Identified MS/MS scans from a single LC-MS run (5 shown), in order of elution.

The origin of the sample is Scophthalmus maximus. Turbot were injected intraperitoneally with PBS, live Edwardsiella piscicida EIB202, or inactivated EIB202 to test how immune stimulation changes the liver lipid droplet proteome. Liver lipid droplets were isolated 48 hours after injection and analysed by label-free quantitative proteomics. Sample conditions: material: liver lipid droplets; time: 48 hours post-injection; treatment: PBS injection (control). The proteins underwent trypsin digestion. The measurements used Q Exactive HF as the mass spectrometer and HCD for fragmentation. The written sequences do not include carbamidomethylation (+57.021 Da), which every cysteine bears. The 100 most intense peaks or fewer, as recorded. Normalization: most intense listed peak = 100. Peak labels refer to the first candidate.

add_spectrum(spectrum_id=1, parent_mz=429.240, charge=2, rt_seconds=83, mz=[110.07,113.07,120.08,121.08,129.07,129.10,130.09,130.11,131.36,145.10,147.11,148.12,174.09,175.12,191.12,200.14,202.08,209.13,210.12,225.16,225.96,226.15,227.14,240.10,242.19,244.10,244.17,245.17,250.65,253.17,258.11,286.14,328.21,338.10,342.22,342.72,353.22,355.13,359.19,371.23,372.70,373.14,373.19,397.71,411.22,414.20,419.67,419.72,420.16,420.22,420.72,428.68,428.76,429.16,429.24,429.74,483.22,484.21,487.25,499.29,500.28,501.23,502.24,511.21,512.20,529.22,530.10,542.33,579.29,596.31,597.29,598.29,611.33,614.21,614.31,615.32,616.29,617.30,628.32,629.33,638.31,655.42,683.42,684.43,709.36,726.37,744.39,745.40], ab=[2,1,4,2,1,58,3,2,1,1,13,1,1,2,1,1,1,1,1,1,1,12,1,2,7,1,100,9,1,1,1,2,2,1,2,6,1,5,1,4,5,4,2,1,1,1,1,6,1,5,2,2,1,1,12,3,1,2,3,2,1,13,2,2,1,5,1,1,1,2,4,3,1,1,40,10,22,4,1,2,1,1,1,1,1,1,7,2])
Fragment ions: 147.11 y1 | 244.17 y2 | 359.19 y3 | 487.25 y4 | 616.29 y5 | 744.39 y6 | 372.70 y6^2+ | 242.19 b2 | 371.23 b3 | 499.29 b4 | 614.31 b5 | 129.10 y1-H2O | 130.09 y1-NH3 | 226.15 y2-H2O | 227.14 y2-NH3 | 726.37 y6-H2O | 225.16 b2-NH3 | 353.22 b3-H2O | 596.31 b5-H2O | 597.29 b5-NH3 | 240.10 internal EQ-H2O | 258.11 internal EQ | 355.13 internal EQD-H2O | 373.14 internal EQD | 501.23 internal KEQD | 130.11 y1-H2O isotope | 148.12 y1 isotope | 245.17 y2 isotope | 502.24 internal KEQD isotope | 615.32 b5 isotope | 617.30 y5 isotope | 745.40 y6 isotope
Assignment: LKEQDPK (99%)

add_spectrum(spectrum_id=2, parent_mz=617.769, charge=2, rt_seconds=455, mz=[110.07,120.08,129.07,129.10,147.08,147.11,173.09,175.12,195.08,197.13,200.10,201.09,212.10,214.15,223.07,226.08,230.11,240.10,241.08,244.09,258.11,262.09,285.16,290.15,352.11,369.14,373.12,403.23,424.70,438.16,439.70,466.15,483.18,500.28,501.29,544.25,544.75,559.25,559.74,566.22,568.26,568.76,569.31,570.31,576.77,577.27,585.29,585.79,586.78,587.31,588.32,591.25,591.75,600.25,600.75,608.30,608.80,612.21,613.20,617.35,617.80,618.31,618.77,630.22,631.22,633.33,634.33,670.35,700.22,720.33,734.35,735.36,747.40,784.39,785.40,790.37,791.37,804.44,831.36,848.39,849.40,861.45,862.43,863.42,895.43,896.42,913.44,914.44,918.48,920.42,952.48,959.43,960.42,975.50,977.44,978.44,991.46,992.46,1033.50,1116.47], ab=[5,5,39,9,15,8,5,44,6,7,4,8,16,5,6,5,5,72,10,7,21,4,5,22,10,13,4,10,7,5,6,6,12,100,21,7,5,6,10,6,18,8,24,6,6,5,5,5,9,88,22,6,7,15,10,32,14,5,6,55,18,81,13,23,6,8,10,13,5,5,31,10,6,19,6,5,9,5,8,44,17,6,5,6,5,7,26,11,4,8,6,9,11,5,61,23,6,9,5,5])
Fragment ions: 175.12 y1 | 290.15 y2 | 403.23 y3 | 500.28 y4 | 587.31 y5 | 734.35 y6 | 848.39 y7 | 424.70 y7^2+ | 977.44 y8 | 258.11 b2 | 569.31 y5-H2O | 285.16 y5-H2O^2+ | 670.35 y6-CH4SO | 784.39 y7-CH4SO | 831.36 y7-NH3 | 913.44 y8-CH4SO | 959.43 y8-H2O | 960.42 y8-NH3 | 544.25 y9-H2O^2+ | 240.10 b2-H2O | 369.14 b3-H2O | 483.18 b4-H2O | 630.22 b5-H2O | 230.11 a2 | 226.08 internal EN-H2O | 244.09 internal EN | 262.09 internal NM[+15.9949] | 501.29 y4 isotope | 544.75 y9-H2O^2+ isotope | 570.31 y5-H2O isotope | 588.32 y5 isotope | 631.22 b5-H2O isotope | 735.36 y6 isotope | 785.40 y7-CH4SO isotope | 849.40 y7 isotope | 914.44 y8-CH4SO isotope | 978.44 y8 isotope
Assignment: EQENM[+15.9949]SPLDR (90%)

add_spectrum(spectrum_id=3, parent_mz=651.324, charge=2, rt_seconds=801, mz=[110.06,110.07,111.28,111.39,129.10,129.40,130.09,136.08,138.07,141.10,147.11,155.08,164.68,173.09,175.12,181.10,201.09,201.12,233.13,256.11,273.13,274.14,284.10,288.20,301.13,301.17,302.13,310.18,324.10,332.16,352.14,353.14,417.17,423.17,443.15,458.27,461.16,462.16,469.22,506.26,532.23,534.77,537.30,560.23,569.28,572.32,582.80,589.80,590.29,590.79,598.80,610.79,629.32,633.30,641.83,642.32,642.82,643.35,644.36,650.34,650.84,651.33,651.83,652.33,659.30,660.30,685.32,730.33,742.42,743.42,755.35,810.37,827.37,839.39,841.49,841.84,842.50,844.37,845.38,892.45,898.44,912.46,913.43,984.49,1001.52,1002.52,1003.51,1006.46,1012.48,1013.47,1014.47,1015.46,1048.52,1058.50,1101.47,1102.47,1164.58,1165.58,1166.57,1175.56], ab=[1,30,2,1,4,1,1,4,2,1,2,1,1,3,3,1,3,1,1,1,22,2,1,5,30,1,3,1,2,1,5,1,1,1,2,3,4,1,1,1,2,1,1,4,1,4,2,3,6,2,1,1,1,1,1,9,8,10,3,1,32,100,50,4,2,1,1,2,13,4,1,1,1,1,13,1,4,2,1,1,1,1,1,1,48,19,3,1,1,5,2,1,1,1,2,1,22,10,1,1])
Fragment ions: 175.12 y1 | 458.27 y4 | 572.32 y5 | 643.35 y6 | 742.42 y7 | 841.49 y8 | 1001.52 y9 | 1164.58 y10 | 582.80 y10^2+ | 301.13 b2 | 461.16 b3 | 560.23 b4 | 659.30 b5 | 730.33 b6 | 844.37 b7 | 984.49 y9-NH3 | 443.15 b3-H2O | 273.13 a2 | 532.23 a4 | 642.32 precursor-H2O^2+ | 651.33 precursor^2+ | 324.10 internal YC | 423.17 internal YCV | 110.07 imm H | 136.08 imm Y | 274.14 a2 isotope | 302.13 b2 isotope | 462.16 b3 isotope | 642.82 precursor-H2O^2+ isotope | 644.36 y6 isotope | 651.83 precursor^2+ isotope | 652.33 precursor^2+ 2nd isotope | 660.30 b5 isotope | 743.42 y7 isotope | 845.38 b7 isotope | 1002.52 y9 isotope | 1165.58 y10 isotope
Assignment: HYCVVANPVSR (99%)

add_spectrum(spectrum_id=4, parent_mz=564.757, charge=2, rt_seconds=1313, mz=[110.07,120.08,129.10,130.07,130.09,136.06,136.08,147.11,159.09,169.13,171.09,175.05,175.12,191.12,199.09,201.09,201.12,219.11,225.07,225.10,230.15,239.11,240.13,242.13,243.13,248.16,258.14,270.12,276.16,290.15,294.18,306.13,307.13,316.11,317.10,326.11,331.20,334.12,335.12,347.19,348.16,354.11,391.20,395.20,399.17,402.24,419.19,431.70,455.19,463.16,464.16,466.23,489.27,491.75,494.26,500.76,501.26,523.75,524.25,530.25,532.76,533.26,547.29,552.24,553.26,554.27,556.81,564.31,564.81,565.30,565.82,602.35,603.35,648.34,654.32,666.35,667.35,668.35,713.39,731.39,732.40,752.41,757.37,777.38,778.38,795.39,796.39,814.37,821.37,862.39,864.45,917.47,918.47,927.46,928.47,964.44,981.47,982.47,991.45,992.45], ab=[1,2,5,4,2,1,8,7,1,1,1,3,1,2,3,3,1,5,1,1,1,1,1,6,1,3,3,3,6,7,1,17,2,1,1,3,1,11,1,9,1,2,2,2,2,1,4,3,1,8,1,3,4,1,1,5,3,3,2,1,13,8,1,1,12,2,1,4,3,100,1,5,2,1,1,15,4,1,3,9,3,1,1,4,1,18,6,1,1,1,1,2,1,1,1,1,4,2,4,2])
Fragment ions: 147.11 y1 | 248.16 y2 | 395.20 y3 | 466.23 y4 | 553.26 y5 | 666.35 y6 | 795.39 y7 | 981.47 y8 | 334.12 b2 | 463.16 b3 | 129.10 y1-H2O | 130.09 y1-NH3 | 230.15 y2-H2O | 331.20 y3-CH4SO | 402.24 y4-CH4SO | 489.27 y5-CH4SO | 602.35 y6-CH4SO | 648.34 y6-H2O | 731.39 y7-CH4SO | 777.38 y7-H2O | 917.47 y8-CH4SO | 964.44 y8-NH3 | 270.12 b2-CH4SO | 399.17 b3-CH4SO | 306.13 a2 | 532.76 precursor-CH4SO^2+ | 159.09 imm W | 307.13 a2 isotope | 335.12 b2 isotope | 464.16 b3 isotope | 533.26 precursor-CH4SO^2+ isotope | 554.27 y5 isotope | 603.35 y6-CH4SO isotope | 667.35 y6 isotope | 668.35 y6 2nd isotope | 732.40 y7-CH4SO isotope | 778.38 y7-H2O isotope | 796.39 y7 isotope | 918.47 y8-CH4SO isotope | 982.47 y8 isotope
Assignment: M[+15.9949]WELSAM[+15.9949]TK (99%)

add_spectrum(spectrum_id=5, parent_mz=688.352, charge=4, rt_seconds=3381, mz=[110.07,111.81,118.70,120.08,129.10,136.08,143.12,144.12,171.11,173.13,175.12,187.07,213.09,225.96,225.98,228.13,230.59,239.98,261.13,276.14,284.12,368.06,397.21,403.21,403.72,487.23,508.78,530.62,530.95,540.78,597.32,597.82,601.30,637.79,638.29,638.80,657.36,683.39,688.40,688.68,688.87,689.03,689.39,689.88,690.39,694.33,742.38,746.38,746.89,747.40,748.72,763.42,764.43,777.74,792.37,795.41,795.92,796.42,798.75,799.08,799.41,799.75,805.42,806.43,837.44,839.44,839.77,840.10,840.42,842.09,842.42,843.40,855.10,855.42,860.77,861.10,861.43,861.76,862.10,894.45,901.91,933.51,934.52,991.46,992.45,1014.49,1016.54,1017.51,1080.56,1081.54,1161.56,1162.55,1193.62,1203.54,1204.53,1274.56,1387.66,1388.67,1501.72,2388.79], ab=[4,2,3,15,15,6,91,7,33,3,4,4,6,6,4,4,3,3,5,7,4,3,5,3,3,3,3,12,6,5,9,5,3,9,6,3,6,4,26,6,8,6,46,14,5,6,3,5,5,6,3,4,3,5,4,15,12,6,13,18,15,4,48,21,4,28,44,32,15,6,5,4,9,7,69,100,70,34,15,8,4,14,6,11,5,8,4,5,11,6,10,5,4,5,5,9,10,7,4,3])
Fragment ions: 175.12 y1 | 805.42 y7 | 403.21 y7^2+ | 933.51 y8 | 1080.56 y9 | 540.78 y9^2+ | 1193.62 y10 | 597.32 y10^2+ | 746.89 y13^2+ | 795.41 y14^2+ | 530.62 y14^3+ | 798.75 y21^3+ | 860.77 y23^3+ | 171.11 b2 | 228.13 b3 | 1014.49 b10 | 1161.56 b11 | 508.78 y9-CH4SO^2+ | 763.42 y14-CH4SO^2+ | 143.12 a2 | 187.07 internal GE | 213.09 internal PD | 261.13 internal IM[+15.9949] | 276.14 internal M[+15.9949]K | 284.12 internal PDA | 397.21 internal PDAI | 120.08 imm F | 144.12 a2 isotope | 530.95 y14^3+ isotope | 597.82 y10^2+ isotope | 747.40 y13^2+ isotope | 799.08 y21^3+ isotope | 799.41 y21^3+ 2nd isotope | 799.75 y21^3+ 3rd isotope | 806.43 y7 isotope | 861.10 y23^3+ isotope | 861.43 y23^3+ 2nd isotope | 861.76 y23^3+ 3rd isotope
Assignment: AVGESAVRDEFPDAIIM[+15.9949]KPSEIFGR (90%)